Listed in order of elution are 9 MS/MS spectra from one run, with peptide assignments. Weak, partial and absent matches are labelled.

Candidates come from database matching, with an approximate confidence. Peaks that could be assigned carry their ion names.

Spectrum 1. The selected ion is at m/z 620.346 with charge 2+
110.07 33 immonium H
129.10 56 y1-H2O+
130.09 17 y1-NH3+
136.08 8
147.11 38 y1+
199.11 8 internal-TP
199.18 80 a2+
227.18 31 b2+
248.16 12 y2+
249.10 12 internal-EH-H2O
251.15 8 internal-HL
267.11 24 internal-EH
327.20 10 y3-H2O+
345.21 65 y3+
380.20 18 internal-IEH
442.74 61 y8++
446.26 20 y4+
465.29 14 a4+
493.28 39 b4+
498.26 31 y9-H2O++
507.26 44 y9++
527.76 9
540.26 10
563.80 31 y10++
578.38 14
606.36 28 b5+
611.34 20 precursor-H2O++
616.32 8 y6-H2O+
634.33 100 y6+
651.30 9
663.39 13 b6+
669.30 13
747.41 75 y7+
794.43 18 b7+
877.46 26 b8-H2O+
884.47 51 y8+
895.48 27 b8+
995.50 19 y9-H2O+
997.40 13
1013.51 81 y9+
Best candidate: LIEHLGMTPTK
Chance of being right: 99%
Mods: none
Calculated monoisotopic mass: 1238.6693 Da
Backbone bonds with an ion: 10 of 10
Measured neutral mass: 1238.677 Da

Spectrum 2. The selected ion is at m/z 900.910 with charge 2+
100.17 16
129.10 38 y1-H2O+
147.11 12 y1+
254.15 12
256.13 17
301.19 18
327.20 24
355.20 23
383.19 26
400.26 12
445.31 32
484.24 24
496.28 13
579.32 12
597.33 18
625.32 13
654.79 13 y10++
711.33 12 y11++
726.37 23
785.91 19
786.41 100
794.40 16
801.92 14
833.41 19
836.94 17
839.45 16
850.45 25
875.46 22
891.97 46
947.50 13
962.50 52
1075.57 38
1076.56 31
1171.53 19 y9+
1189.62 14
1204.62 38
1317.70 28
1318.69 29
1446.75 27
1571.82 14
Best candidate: YTDLHGEDRYSWMK
Chance of being right: 90%
Mods: none
Calculated monoisotopic mass: 1799.7937 Da
Backbone bonds with an ion: 4 of 13
Measured neutral mass: 1799.805 Da

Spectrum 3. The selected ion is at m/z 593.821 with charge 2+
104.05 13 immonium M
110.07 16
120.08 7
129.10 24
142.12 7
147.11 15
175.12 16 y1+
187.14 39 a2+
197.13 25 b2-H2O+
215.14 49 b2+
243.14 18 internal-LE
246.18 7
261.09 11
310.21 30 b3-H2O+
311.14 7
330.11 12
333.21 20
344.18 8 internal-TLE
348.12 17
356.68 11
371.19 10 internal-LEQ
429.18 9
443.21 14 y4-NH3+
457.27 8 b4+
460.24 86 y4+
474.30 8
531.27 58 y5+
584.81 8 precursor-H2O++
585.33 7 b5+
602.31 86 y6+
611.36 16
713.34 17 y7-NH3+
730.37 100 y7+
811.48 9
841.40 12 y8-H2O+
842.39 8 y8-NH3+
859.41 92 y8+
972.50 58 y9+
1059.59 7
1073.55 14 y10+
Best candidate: LTLEQAAPGMR
Chance of being right: 99%
Mods: none
Calculated monoisotopic mass: 1185.6176 Da
Backbone bonds with an ion: 8 of 10
Measured neutral mass: 1185.627 Da

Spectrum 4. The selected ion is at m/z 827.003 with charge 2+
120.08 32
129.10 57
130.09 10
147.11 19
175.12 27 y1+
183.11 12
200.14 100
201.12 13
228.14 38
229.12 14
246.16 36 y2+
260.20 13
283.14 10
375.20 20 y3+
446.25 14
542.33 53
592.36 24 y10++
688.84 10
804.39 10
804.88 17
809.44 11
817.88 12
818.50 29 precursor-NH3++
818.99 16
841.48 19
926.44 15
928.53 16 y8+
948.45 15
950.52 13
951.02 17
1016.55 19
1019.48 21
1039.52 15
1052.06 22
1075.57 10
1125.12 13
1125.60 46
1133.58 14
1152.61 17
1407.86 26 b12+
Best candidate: LKVEVRPMLLVEAR
Chance of being right: 90%
Mods: none
Calculated monoisotopic mass: 1651.9807 Da
Backbone bonds with an ion: 5 of 13
Measured neutral mass: 1651.991 Da

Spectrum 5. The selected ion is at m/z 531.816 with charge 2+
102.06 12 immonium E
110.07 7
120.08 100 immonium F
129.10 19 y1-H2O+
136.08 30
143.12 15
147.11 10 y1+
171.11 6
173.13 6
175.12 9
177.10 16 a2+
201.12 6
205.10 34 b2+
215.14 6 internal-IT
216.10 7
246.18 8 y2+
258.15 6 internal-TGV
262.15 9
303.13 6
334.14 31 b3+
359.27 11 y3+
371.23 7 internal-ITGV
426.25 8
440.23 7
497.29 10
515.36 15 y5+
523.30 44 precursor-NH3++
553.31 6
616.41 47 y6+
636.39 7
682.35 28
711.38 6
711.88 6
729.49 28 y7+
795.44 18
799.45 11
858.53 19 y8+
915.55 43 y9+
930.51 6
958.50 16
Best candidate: FGEITGVLVK
Chance of being right: 99%
Mods: none
Calculated monoisotopic mass: 1061.6121 Da
Backbone bonds with an ion: 8 of 9
Measured neutral mass: 1061.617 Da

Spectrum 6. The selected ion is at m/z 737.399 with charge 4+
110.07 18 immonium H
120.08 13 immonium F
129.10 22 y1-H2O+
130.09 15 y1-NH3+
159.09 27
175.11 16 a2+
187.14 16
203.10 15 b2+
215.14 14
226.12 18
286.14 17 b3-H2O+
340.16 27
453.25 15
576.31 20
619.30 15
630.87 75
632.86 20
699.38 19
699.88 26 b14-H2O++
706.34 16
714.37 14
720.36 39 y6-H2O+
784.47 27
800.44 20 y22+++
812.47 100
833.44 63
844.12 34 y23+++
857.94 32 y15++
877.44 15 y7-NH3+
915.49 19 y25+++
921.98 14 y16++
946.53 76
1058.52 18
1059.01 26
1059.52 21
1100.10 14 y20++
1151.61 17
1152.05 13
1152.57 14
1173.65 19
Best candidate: TTTLMSISGLVKPSEGGVFFRDEPLHK
Chance of being right: 60%
Also possible: something unlisted 40%
Measured neutral mass: 2945.567 Da
Likely interfering peptide: GRDLVTGIPQNIIITSEEVR, 3+, precursor 737.42. Ions: b7+ 699.38, b8+ 812.47, y7+ 833.44, y8+ 946.53, y10+ 1173.65

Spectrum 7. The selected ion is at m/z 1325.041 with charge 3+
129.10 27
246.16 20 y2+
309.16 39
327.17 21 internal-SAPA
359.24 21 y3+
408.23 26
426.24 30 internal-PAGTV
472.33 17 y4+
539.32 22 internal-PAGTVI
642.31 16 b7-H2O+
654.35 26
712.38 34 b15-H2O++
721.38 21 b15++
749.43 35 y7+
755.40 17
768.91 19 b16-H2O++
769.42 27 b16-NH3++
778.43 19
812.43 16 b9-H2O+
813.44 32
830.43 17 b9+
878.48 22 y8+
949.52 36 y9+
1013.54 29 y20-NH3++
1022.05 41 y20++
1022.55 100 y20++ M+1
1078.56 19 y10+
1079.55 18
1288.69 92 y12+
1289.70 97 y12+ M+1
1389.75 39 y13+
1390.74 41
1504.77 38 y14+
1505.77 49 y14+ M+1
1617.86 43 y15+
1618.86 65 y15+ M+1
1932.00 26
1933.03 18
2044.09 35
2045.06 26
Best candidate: ESASATLGLKPADVTLAFSAPAGTVIDTPLEAEGGYIIAR
Chance of being right: 90%
Mods: none
Calculated monoisotopic mass: 3972.0732 Da
Backbone bonds with an ion: 14 of 39
Measured neutral mass: 3972.101 Da

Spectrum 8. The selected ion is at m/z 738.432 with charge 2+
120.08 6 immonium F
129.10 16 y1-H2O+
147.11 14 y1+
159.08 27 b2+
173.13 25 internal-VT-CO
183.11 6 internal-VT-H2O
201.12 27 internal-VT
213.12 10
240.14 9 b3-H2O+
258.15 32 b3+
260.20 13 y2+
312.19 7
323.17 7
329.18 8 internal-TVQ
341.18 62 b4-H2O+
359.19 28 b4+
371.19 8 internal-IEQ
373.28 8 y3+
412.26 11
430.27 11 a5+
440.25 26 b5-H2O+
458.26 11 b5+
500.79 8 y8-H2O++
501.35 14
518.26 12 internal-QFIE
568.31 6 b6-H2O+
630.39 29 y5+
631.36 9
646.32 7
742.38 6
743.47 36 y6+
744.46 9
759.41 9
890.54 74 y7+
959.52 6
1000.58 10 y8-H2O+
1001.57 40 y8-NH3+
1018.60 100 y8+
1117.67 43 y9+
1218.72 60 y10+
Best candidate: TGVTVQFIEQILK
Chance of being right: 99%
Mods: none
Calculated monoisotopic mass: 1474.8395 Da
Backbone bonds with an ion: 10 of 12
Measured neutral mass: 1474.849 Da

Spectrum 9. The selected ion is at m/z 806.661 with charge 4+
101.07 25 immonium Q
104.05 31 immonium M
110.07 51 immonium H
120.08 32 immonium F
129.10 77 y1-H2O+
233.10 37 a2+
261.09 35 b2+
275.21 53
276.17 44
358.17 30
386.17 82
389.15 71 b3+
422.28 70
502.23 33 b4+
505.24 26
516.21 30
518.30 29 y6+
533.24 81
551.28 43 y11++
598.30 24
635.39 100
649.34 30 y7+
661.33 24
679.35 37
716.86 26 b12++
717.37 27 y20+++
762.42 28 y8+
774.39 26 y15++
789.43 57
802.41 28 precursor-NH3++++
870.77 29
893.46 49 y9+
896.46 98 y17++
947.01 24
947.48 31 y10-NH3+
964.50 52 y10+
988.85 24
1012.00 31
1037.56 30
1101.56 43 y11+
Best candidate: MEQIIKEMAKETPFAEFVHAMLMGGLGSK
Chance of being right: 90%
Mods: none
Calculated monoisotopic mass: 3222.5950 Da
Backbone bonds with an ion: 12 of 28
Measured neutral mass: 3222.615 Da

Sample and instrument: Organisms in this study: Nitratidesulfovibrio vulgaris str. Hildenborough and Methanococcus maripaludis S2. Sample details: material: whole cells; medium: CCMA medium, anaerobic, 37 °C; time: stationary phase. Protease: trypsin. The spectra come from Orbitrap Exploris 480, and fragmentation was by HCD.